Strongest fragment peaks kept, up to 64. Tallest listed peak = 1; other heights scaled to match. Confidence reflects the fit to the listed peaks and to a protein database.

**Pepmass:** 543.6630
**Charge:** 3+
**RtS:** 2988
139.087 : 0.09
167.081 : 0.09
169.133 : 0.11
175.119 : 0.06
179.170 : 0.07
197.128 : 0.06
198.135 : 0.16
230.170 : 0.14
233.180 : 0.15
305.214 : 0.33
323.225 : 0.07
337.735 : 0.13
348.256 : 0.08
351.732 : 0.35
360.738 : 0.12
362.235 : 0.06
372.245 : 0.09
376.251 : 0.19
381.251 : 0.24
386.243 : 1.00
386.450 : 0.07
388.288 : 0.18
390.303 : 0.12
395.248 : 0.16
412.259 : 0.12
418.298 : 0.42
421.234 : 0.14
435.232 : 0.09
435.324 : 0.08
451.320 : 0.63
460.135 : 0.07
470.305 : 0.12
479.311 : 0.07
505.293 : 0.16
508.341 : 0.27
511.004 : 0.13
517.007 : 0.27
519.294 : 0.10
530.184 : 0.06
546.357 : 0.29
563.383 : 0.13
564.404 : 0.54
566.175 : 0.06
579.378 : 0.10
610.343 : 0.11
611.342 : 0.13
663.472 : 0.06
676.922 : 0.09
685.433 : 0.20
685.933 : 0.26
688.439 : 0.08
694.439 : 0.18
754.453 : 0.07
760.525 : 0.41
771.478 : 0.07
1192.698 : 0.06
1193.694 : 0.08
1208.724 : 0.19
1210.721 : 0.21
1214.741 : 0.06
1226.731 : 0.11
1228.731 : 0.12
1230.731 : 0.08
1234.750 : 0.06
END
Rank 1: [TMTpro]-LQRS[Phospho]PVLK[TMTpro] (99%)
Monoisotopic mass: 1627.9672 Da | Share of listed intensity explained: 46% | Cleavages seen: 7 of 7 | From protein: Capping protein, Arp2/3 and myosin-I linker protein 2 (Carmil2, Q3V3V9)
Fragment annotation: 451.320 is y1 | 564.404 is y2 | 663.472 is y3 | 760.525 is y4 | 418.298 is b1 | 546.357 is b2 | 351.732 is b3²⁺ | 435.232 is b4²⁺ | 685.433 is b3-NH3 | 771.478 is b4-H3PO4 | 386.243 is b4-H3PO4²⁺ | 390.303 is a1 | 511.004 is prec-H3PO4³⁺ | 169.133 is int. PV-CO | 197.128 is int. PV | 305.214 is tag ion

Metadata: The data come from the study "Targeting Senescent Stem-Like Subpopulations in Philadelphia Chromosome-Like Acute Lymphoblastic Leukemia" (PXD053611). Organism of origin: Mus musculus. Recorded for this sample: run type: fraction series; material: leukemia cells from xenograft; health: CRLF2-rearranged Ph-like B-cell acute lymphoblastic leukemia; treatment: ruxolitinib in vivo; extract: TiO2 phosphopeptide enrichment; mixed channels: ruxolitinib 0, 3, 7, 28, 56 days in two xenograft models; fraction: 2. Protein cleavage by trypsin. The spectra come from Q Exactive HF, and fragmentation was by HCD.